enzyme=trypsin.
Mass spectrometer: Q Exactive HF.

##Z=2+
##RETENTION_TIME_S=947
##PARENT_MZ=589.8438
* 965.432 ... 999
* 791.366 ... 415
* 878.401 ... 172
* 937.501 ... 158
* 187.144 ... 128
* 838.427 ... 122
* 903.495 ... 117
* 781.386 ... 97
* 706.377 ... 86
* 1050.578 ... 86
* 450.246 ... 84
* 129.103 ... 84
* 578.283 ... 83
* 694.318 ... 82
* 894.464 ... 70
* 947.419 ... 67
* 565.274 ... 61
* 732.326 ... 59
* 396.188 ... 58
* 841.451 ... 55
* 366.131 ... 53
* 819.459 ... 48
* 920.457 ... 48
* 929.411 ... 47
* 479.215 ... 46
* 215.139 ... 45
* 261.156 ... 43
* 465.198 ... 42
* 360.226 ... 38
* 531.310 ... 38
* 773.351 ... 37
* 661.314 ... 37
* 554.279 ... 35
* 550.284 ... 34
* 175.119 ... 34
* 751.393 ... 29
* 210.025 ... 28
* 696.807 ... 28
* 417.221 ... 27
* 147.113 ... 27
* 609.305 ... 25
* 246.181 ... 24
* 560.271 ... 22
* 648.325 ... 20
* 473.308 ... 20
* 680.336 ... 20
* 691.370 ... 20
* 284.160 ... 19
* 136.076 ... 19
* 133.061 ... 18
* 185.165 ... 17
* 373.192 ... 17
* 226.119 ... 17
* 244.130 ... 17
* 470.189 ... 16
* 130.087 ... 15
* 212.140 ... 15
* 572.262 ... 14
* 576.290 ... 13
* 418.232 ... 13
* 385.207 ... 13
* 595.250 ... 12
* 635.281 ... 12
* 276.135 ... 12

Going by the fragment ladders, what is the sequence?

For the precursor at m/z 589.8438 in charge state 2+, the neutral mass is 1177.673 Da.

We read the y series from the C-terminus, starting from water plus a proton (19.018):
y1 147.113: +128.095 = K
y2 261.156: +114.043 = N
y3 360.226: +99.070 = V
y4 473.308: +113.082 = L/I
y6 751.393: +278.085 = a gap, perhaps D + Y, or M + M(+15.99)
y7 838.427: +87.034 = S
y8 937.501: +99.074 = V
y9 1050.578: +113.077 = L/I
What is left from the last y ion to MH+: 128.10 = K

b series, N-terminal end first, starting from the mass of a proton (1.007):
b 706.377: +705.370 = unidentified residues
b 819.459: +113.082 = L/I
End of the b ladder to MH+ - H2O: 341.21 = unidentified residues

These singly charged ions give only part of the sequence: KLVS[278.085]LVNK. Each L may be isoleucine.

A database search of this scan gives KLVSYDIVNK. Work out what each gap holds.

278.085 = YD (calculated 278.090)
The peptide's calculated mass is 1177.671 Da.

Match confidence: secure
Peak annotations:
- 937.501: y8
- 838.427: y7
- 706.377: b6
- 1050.578: y9
- 129.103: y1-H2O
- 819.459: b7
- 920.457: y8-NH3
- 261.156: y2
- 360.226: y3
- 751.393: y6
- 147.113: y1
- 473.308: y4
- 136.076: immonium Y
- 244.130: y2-NH3
- 130.087: y1-NH3
Probable second peptide in the scan: TLSSPEDQFR, charge 2, m/z 590.29; its peaks: y1 175.119, b2 215.139, y3 450.246, y4 565.274, y5 694.318, y6 791.366, y7 878.401, y8 965.432